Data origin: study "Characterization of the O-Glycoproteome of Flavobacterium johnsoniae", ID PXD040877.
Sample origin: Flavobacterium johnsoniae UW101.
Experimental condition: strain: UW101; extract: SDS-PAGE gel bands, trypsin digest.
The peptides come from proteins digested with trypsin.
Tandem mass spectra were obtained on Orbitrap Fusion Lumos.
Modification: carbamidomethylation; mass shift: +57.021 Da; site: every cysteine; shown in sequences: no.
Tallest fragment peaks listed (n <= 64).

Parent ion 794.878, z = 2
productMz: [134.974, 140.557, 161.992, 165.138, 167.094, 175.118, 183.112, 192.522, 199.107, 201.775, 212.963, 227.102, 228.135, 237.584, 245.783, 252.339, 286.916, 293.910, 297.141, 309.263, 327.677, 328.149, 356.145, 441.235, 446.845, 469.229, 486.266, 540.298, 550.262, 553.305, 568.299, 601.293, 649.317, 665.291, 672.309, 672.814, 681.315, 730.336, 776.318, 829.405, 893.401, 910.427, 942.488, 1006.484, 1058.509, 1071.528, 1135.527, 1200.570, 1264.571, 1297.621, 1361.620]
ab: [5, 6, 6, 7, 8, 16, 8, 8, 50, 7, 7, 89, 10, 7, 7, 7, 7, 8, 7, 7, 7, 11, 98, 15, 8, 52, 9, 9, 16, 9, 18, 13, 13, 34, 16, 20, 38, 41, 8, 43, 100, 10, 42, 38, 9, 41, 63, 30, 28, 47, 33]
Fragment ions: 175.118 y1; 228.135 b3; 356.145 int PEE; 469.229 int PEEL; 486.266 y4-CH4SO; 550.262 y4; 568.299 int PEELV; 601.293 y5-CH4SO; 649.317 y11-CH4SO^2; 665.291 y5; 672.309 y11-H2O^2; 672.814 y11-H2O^2 M+1; 681.315 y11^2; 730.336 y6-CH4SO; 776.318 y6-H2O; 829.405 y7-CH4SO; 893.401 y7; 942.488 y8-CH4SO; 1006.484 y8; 1071.528 y9-CH4SO; 1135.527 y9; 1200.570 y10-CH4SO; 1264.571 y10; 1297.621 y11-CH4SO; 1361.620 y11
Matches:
- AGVPEELVEDEM(ox)VR (0.99)
Mods: oxidation on M12
Elemental formula: C66H109N17O26S
Theoretical neutral mass: 1587.7450 Da
Share of listed intensity explained: 72%
Backbone bonds with an ion: 8 of 13
Observed mass: 1587.741 Da
Order not shown by the fragments: A1-V3, V8-E9, E11-V13